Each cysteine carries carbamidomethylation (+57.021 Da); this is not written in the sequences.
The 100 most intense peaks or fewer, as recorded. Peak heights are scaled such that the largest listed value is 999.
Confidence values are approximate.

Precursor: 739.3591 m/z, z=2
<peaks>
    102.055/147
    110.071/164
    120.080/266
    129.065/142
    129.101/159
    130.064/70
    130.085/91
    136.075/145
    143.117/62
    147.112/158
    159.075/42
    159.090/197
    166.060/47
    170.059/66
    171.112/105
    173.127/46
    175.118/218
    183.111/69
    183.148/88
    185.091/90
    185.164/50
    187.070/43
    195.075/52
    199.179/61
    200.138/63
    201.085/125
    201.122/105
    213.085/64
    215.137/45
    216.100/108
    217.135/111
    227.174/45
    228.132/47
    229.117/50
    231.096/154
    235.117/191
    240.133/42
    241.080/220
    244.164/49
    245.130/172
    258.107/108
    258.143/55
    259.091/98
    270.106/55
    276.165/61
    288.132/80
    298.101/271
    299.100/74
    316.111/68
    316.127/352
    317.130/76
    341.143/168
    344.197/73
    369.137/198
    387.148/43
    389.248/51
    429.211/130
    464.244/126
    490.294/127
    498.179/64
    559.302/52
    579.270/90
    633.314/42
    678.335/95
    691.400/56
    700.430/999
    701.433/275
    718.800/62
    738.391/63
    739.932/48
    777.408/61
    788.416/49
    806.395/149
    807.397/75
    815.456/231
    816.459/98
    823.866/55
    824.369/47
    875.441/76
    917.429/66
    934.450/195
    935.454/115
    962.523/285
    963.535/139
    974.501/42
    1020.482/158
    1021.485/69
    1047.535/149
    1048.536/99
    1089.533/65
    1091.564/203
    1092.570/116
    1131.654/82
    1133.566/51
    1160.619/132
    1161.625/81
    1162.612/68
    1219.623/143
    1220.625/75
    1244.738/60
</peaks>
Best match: EEGAEFDPITLTR
Assignment confidence: almost certain
Could also be: none in contention
Theoretical neutral mass: 1476.7096 Da
Precursor error: -4.1 ppm
From protein: Phosphoinositide phospholipase C (PLCD1, A0A671YCM3)
Position in protein: 626-638
Taxon: Sparus aurata
Neutral mass: 1476.704 Da
Stretches of unproven order: P8-I9
Peak annotations: 102.055 a1 | 120.080 immonium F | 175.118 y1 | 231.096 a2 | 241.080 b2-H2O | 258.107 int. EGA | 259.091 b2 | 276.165 y2 | 298.101 b3-H2O | 316.111 b3 | 369.137 b4-H2O | 387.148 b4 | 389.248 y3 | 490.294 y4 | 498.179 b5-H2O | 700.430 y6 | 701.433 y6 iso1 | 815.456 y7 | 816.459 y7 iso1 | 962.523 y8 | 963.535 y8 iso1 | 1091.564 y9 | 1092.570 y9 iso1 | 1219.623 y11 | 1220.625 y11 iso1

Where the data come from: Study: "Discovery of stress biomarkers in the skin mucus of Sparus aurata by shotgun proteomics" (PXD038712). Source organism: Sparus aurata. The peptides come from proteins digested with trypsin. Instrument: Q Exactive.